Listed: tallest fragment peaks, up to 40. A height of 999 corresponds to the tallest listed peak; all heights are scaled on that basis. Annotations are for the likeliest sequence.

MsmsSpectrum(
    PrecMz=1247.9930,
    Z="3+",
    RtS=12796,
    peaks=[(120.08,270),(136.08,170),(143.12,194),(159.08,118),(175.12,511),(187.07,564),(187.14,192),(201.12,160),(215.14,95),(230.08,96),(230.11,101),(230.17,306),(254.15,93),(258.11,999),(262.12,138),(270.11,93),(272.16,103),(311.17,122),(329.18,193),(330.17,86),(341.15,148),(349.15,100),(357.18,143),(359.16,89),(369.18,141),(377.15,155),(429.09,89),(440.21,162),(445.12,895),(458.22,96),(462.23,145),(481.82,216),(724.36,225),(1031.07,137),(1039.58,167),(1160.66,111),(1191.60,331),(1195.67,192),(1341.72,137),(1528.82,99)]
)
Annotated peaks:
175.12 y_1
462.23 y_4
724.36 y_6
1191.60 y_11
1039.58 y_16²⁺
1195.67 y_20²⁺
1341.72 y_22²⁺
1528.82 y_26²⁺
187.07 b_2
258.11 b_3
357.18 b_4
458.22 b_5
1031.07 y_16-NH3²⁺
440.21 b_5-H2O
159.08 a_2
230.11 a_3
329.18 a_4
187.14 internal TL-CO
201.12 internal VT
215.14 internal TL
230.08 internal DGG
254.15 internal AVT-H2O
262.12 internal GGF
272.16 internal AVT
330.17 internal TLD
377.15 internal DGGF
120.08 immonium F
136.08 immonium Y
230.17 intact tag
Candidate: ADAVTLDGGFIYEAGLAPYK[TMT6plex]LRPVAAEVYGTER
Estimated confidence: probable, 90%
Theoretical neutral mass: 3740.9617 Da
Mass error: -1.2 ppm
Share of listed intensity explained: 74%
Bond coverage: 12 of 32
Taxon: Homo sapiens
Neutral mass: 3740.957 Da
Order not fixed by the main ion series: A1-D2, L6-D7, G8-I11, Y12-E13, A14-A17, P18-R22, P23-E27, V28-Y29, G30-E32

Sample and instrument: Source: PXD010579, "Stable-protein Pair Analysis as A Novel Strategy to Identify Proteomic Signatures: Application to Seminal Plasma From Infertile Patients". Sample: Homo sapiens. The study sought seminal plasma proteome signatures of infertile men grouped by semen parameters (normozoospermic, asthenozoospermic, oligozoospermic, azoospermic; 4 each). It used TMT 10-plex quantification in two multiplex pools, each with 8 patient samples plus a pooled internal control, and analysed stable-protein pairs. The single deposited run is one multiplexed pool mixing several patient groups. The sample: material: seminal plasma. The protease used was trypsin. The spectra come from LTQ Orbitrap Velos, and fragmentation was by HCD.